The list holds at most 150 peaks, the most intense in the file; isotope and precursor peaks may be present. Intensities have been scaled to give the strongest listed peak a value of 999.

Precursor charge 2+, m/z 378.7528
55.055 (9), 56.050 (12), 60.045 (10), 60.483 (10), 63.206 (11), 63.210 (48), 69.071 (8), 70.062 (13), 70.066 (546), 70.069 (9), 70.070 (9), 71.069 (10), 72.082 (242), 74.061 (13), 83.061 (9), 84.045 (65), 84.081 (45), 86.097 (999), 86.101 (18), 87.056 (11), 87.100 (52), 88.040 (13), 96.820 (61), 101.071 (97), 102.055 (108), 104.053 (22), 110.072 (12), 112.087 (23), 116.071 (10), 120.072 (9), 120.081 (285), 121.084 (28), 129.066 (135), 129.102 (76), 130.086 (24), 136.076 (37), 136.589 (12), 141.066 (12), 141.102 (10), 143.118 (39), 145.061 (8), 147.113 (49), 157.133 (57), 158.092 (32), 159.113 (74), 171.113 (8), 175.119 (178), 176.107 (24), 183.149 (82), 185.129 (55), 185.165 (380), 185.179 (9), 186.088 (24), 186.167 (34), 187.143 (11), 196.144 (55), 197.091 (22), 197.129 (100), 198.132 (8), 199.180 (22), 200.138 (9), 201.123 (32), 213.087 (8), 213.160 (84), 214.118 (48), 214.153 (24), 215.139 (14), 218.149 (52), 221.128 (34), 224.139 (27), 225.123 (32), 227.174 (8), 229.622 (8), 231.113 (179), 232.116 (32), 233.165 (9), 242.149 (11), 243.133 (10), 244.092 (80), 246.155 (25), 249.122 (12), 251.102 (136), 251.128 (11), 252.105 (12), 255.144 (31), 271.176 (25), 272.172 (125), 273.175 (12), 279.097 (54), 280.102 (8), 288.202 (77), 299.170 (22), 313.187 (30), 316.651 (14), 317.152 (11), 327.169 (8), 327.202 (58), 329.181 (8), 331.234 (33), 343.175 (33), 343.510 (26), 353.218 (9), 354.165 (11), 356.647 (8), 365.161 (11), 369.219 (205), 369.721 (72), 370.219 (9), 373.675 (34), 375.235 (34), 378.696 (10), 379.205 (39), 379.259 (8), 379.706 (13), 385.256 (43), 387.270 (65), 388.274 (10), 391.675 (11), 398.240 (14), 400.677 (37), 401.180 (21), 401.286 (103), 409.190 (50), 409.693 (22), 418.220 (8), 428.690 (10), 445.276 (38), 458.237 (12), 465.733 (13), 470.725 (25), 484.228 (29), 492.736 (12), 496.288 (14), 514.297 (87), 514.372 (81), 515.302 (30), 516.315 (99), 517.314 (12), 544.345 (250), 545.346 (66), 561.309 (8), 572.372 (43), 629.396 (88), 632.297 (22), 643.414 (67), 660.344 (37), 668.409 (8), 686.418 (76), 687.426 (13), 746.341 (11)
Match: LVVNLAK [almost certain]
Modifications: none
Explained intensity: 34%
Backbone bonds with an ion: 6 of 6
Stretches of unproven order: none
Annotated peaks: imm V 72.082 | imm K-17 84.081 | imm L/I 86.097 | imm N 87.056 | imm L/I isotope 87.100 | y1-18 129.102 | y1-17 130.086 | y1 147.113 | a2 185.165 | a2 isotope 186.167 | y2-18 200.138 | y2-17 201.123 | b2 213.160 | y2 218.149 | internal-NLA 299.170 | internal-VVN 313.187 | internal-VNL 327.202 | y3 331.234 | internal-VNLA 398.240 | y4 445.276 | y5 544.345 | y5 isotope 545.346 | y6 643.414

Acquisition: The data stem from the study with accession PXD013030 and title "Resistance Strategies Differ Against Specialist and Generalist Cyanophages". Sample details: organism: Synechococcus; treatment: uninfected. Digestion was done with trypsin. Run on Q Exactive, fragmented with HCD.